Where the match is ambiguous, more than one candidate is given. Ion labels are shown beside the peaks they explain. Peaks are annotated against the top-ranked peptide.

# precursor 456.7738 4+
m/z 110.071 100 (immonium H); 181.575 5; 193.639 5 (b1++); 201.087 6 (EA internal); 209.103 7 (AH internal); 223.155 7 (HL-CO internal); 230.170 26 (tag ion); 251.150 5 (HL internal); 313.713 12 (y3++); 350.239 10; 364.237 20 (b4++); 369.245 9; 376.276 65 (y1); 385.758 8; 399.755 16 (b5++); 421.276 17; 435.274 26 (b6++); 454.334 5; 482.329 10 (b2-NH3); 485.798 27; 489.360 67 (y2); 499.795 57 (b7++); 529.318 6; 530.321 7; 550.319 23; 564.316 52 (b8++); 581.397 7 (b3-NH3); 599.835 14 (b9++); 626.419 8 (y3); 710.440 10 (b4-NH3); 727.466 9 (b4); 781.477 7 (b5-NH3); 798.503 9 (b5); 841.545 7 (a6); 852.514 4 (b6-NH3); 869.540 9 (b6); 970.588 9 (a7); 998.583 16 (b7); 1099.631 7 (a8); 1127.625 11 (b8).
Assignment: (tmt)-RLVEAAEEAHLK(tmt) (0.99)
PTMs: a TMT 6/10/11-plex tag on the N-terminus and a TMT 6/10/11-plex tag on K12 | Calculated monoisotopic mass: 1823.0671 Da | Error: -0.5 ppm | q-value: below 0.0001 | Protein match: Voltage-dependent calcium channel subunit alpha-2/delta-3 (Cacna2d3, Q9Z1L5) | Location: 108-119 | Species: Mus musculus | Observed mass: 1823.066 Da

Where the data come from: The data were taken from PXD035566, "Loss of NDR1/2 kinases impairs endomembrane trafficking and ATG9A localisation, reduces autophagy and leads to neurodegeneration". Organism: Mus musculus. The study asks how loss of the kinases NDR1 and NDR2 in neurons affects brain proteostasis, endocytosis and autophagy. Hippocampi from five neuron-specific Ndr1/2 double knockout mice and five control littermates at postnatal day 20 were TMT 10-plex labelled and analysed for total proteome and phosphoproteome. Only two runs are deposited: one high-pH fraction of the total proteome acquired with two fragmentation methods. The sample: strain: C57BL/6J background; material: hippocampus; time: postnatal day 20; extract: total proteome (phospho-enrichment flow-through), high-pH reversed-phase fraction; tmt mix: 5 control and 5 Ndr1/2 double knockout hippocampi; fraction: high-pH fraction 4. Digestion: trypsin. Spectra were acquired by HCD fragmentation; the instrument was Orbitrap Eclipse.